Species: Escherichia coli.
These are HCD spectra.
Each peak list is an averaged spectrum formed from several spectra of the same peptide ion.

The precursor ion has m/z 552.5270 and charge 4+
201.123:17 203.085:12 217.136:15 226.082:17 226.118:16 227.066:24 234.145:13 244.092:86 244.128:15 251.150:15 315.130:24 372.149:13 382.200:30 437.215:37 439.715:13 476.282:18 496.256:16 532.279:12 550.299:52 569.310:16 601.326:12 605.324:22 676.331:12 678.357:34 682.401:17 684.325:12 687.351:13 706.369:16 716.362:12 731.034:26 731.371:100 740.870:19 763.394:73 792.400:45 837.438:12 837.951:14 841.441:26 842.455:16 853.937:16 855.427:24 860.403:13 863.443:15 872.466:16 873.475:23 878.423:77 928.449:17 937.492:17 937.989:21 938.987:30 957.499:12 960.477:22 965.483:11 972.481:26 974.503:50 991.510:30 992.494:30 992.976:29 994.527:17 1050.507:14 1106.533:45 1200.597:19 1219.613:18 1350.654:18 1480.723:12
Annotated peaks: 226.082 is b2-H2O+, 227.066 is b2-NH3+, 234.145 is y2+, 244.092 is b2+, 244.128 is internal DK, 315.130 is b3+, 372.149 is b4+, 382.200 is y7++, 439.715 is y8++, 476.282 is y4+, 496.256 is y9++, 605.324 is y5+, 706.369 is y6+, 731.371 is y13-H2O++, 763.394 is y7+, 841.441 is b8+, 842.455 is b8+ iso1, 860.403 is y8-H2O+, 878.423 is y8+, 991.510 is y9+, 1106.533 is y10+, 1219.613 is y11+
Proposed peptide: DQAGIDKIM[+15.9949]IDLDGTENKSK
Est. probability: 0.99
Could also be: none
Modifications: oxidation on M9; Explained intensity: 45%; Protein match: Enolase (eno, P0A6P9); Organism: Escherichia coli